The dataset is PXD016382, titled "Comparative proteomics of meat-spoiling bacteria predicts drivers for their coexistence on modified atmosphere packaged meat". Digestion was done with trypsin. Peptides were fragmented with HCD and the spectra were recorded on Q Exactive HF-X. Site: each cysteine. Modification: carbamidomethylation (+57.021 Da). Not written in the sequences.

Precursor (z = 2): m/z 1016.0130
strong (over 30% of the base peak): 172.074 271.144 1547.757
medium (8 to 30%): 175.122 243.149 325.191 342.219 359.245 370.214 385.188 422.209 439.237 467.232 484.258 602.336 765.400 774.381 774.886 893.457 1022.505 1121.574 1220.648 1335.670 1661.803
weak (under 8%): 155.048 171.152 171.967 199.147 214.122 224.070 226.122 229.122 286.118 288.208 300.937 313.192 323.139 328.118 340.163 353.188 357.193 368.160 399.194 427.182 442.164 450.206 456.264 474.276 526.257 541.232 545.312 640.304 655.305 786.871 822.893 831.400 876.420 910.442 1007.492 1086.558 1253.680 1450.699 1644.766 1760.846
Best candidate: GNVVNPDDVVEQYGADALR
Estimated confidence: 99%
Other possibilities: none close
Mods: none
Formula: C86H135N25O32
Explained intensity: 80%
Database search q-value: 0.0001
Protein match: Leucine--tRNA ligase (leuS, A0A2X0SDT2)
Neutral mass: 2030.011 Da
Order not fixed by the main ion series: G1-N2
Matched peaks: b2-NH3 = 155.048, int VV-CO = 171.152, b2 = 172.074, y1 = 175.122, int VV = 199.147, int NV = 214.122, int VE = 229.122, a3 = 243.149, b3 = 271.144, y2 = 288.208, int NVV = 313.192, int PDD = 328.118, y3-NH3 = 342.219, b4-NH3 = 353.188, y3 = 359.245, b4 = 370.214, int NPDD = 442.164, y4-H2O = 456.264, b5-NH3 = 467.232, y4 = 474.276, b5 = 484.258, int PDDVV = 526.257, y5 = 545.312, y6 = 602.336, int PDDVVE = 655.305, y7 = 765.400, y14^2 = 774.381, y14^2 M+1 = 774.886, y15-NH3^2 = 822.893, y15^2 = 831.400, y8 = 893.457, b9 = 910.442, precursor-NH3^2 = 1007.492, y9 = 1022.505, y10 = 1121.574, y11 = 1220.648, y12 = 1335.670, y13 = 1450.699, y14 = 1547.757, y15-NH3 = 1644.766, y15 = 1661.803